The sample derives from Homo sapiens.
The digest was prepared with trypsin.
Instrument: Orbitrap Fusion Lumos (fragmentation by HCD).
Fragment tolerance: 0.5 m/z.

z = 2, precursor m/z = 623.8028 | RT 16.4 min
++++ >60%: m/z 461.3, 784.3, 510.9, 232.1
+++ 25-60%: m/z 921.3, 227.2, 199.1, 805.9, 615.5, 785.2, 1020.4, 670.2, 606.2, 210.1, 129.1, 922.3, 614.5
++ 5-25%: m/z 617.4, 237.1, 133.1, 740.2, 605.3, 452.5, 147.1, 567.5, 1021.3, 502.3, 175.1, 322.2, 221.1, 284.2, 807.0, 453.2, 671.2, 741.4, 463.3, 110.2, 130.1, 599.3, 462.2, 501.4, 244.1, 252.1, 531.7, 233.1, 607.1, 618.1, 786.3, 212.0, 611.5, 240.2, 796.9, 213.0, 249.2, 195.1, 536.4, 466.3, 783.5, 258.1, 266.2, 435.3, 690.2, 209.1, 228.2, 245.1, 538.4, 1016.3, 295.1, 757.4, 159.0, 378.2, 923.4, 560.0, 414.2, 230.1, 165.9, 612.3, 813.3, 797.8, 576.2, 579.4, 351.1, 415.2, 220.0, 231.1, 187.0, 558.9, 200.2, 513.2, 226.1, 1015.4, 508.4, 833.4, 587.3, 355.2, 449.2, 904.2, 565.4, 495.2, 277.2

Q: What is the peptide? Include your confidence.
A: LIVHNGYCDGR (99%)

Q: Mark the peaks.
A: 175.1 [y1] | 199.1 [a2] | 209.1 [b2-H2O] | 227.2 [b2] | 232.1 [y2] | 435.3 [a4] | 461.3 [y8^2] | 463.3 [b4] | 510.9 [y9^2] | 670.2 [y6] | 671.2 [y6 isotope] | 784.3 [y7] | 785.2 [y7 isotope] | 904.2 [y8-NH3] | 921.3 [y8] | 922.3 [y8 isotope] | 1015.4 [b9] | 1020.4 [y9] | 1021.3 [y9 isotope]

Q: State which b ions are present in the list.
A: b2, b4 and b9.

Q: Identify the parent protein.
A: Retinol-binding protein 4 (RBP4, P02753), residues 185 to 195.

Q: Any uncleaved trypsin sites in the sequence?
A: None present.